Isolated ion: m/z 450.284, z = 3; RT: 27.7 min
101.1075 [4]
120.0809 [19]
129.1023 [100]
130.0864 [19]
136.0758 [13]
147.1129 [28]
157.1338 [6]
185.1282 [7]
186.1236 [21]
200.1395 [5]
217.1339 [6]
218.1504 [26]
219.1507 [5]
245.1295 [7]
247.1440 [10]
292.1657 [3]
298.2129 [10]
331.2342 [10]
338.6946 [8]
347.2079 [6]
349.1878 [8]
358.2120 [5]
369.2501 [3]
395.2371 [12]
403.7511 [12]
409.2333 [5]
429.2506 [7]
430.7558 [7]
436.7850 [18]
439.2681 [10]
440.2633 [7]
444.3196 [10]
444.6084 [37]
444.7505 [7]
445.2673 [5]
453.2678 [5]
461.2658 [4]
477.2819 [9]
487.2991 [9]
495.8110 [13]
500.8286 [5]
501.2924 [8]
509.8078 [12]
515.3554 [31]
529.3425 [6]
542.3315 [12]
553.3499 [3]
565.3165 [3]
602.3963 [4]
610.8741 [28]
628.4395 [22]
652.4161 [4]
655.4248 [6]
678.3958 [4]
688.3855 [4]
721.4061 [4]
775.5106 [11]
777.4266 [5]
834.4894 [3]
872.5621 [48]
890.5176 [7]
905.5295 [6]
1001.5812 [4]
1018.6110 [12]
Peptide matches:
- KYGKPFLALIAK (99%)
Mods: none
Chemical formula: C67H109N15O14
Theoretical neutral mass: 1347.8278 Da
Bonds covered: 11 of 11
From protein: DNA helicase RecQ (Celly_0030, F0RFC3)
Protein positions: 597-608
Species: Cellulophaga lytica
Fragment matches:
m/z 101.1075: a1
m/z 120.0809: immonium F
m/z 129.1023: y1-H2O
m/z 130.0864: y1-NH3
m/z 136.0758: immonium Y
m/z 147.1129: y1
m/z 157.1338: LA-CO internal
m/z 185.1282: LA internal
m/z 186.1236: GK internal
m/z 200.1395: y2-H2O
m/z 217.1339: PF-CO internal
m/z 218.1504: y2
m/z 245.1295: PF internal
m/z 292.1657: b2
m/z 298.2129: LAL internal
m/z 331.2342: y3
m/z 349.1878: b3
m/z 358.2120: PFL internal
m/z 369.2501: ALIA internal
m/z 409.2333: b7-NH3^2
m/z 429.2506: PFLA internal
m/z 436.7850: y8^2
m/z 444.3196: y4
m/z 444.6084: prec-NH3^3
m/z 444.7505: b8-NH3^2
m/z 453.2678: b8^2
m/z 477.2819: b4
m/z 500.8286: y9^2
m/z 501.2924: b9-NH3^2
m/z 509.8078: b9^2
m/z 515.3554: y5
m/z 529.3425: y10^2
m/z 542.3315: PFLAL internal
m/z 610.8741: y11^2
m/z 628.4395: y6
m/z 721.4061: b6
m/z 775.5106: y7
m/z 834.4894: b7
m/z 872.5621: y8
m/z 905.5295: b8
m/z 1001.5812: b9-NH3
m/z 1018.6110: b9

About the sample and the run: Species listed for the study: Cellulophaga lytica and Pseudosulfitobacter pseudonitzschiae. Conditions of this sample: material: cells from agar colonies; medium: RMAR agar (1.2% agar). The protein sample was treated with trypsin for digestion. Data were collected with HCD fragmentation on Orbitrap Exploris 480.